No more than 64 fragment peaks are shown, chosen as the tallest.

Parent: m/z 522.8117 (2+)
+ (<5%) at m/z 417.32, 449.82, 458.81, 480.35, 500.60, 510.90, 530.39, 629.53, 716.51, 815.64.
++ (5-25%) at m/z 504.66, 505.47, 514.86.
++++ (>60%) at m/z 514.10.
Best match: QTVSVLNRK 99%
Precursor mass error: +0.1 ppm | Bonds covered: 4 of 8 | Precursor neutral mass: 1043.609 Da | Residues whose order the peaks leave open: Q1-T2, S4-V5, N7-K9
Ions assigned: 417.32 y3 | 530.39 y4 | 716.51 y6 | 815.64 y7 | 514.10 prec-H2O 2+

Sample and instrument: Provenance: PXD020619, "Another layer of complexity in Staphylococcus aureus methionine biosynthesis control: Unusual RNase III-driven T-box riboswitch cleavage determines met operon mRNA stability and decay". The sample derives from Staphylococcus aureus subsp. aureus str. Newman. Protease for the digest: trypsin. The fragment scans are low resolution (about ±0.5 m/z).